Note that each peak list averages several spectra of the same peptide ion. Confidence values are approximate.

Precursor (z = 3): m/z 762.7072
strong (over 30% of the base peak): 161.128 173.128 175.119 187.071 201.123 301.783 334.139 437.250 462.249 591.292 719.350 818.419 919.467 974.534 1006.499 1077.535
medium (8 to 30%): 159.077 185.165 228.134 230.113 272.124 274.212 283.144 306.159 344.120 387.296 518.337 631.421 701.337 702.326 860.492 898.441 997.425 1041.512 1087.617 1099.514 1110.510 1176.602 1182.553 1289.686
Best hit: GEFYTQDGVLVASTVQEGVMR (confidence 99%)
PTMs: none
Intensity explained: 68%
Order taken from the database: G1-E2, Y4-V9, G18-V19
Peak identities: 159.077 a2, 173.128 internal-TV-CO, 175.119 y1, 187.071 b2, 201.123 internal-TV, 228.134 internal-VQ, 230.113 internal-TQ, 272.124 internal-DGV, 306.159 y2, 334.139 b3, 462.249 y4, 591.292 y5, 701.337 y6-H2O, 702.326 y6-NH3, 719.350 y6, 818.419 y7, 919.467 y8, 997.425 b9, 1006.499 y9, 1041.512 y19-H2O^2, 1077.535 y10, 1110.510 b10, 1176.602 y11, 1289.686 y12

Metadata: The sample was sourced from Escherichia coli. The peptide ions were fragmented by HCD.